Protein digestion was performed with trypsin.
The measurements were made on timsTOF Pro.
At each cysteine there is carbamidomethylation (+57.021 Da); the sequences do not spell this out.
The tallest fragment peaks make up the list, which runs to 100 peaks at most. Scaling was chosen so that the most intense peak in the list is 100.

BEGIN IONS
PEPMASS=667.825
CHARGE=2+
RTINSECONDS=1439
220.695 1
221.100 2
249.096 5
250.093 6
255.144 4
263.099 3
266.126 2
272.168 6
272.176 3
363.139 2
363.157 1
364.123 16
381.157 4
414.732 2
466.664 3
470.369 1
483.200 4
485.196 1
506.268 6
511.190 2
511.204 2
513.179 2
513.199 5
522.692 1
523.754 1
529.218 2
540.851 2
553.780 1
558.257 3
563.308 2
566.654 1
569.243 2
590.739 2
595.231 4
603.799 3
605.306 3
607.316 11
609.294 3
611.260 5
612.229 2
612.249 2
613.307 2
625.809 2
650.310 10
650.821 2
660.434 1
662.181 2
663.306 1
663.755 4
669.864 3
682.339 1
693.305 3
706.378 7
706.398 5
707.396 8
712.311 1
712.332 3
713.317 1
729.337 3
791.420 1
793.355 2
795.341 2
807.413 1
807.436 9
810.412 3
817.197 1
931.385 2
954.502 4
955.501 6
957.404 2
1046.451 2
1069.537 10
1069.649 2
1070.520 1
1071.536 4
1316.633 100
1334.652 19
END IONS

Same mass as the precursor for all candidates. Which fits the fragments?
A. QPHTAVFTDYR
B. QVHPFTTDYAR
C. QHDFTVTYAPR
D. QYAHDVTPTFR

C, namely QHDFTVTYAPR.

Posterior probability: 99%
Marked peaks: 272.17 is y2 | 506.27 is y4 | 607.32 is y5 | 706.40 is y6 | 807.44 is y7 | 954.50 is y8 | 1069.54 is y9 | 603.80 is y10 2+ | 266.13 is b2 | 381.16 is b3 | 255.14 is y2-NH3 | 249.10 is b2-NH3 | 363.14 is b3-H2O | 364.12 is b3-NH3 | 511.19 is b4-NH3 | 611.26 is b5-H2O | 612.25 is b5-NH3 | 1046.45 is b9-NH3 | 1334.65 is precursor